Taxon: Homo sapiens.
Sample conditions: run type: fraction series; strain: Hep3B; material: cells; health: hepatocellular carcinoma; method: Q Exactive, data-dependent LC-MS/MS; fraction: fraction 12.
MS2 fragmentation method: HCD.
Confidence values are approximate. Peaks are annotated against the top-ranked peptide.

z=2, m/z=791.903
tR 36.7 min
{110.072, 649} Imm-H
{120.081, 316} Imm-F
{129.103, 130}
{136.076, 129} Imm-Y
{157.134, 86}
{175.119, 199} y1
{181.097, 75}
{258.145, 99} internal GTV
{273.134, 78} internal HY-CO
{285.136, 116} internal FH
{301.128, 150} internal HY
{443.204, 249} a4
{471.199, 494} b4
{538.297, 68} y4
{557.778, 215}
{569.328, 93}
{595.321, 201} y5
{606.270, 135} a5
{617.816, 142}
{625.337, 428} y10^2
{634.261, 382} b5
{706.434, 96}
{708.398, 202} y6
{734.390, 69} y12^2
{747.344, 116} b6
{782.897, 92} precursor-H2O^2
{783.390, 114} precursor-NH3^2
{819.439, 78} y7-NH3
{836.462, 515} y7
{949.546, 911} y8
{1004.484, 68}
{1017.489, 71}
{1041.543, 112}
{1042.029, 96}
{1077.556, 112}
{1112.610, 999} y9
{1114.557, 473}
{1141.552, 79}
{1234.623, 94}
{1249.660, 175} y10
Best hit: DAFHYIQLGTVYR - 99%
Mods: none; Monoisotopic mass: 1581.7940 Da; Matched intensity: 78%; Backbone bonds with an ion: 9 of 12; Protein's organism: Homo sapiens; Precursor neutral mass: 1581.791 Da; Order not fixed by the main ion series: A2-F3, T10-Y12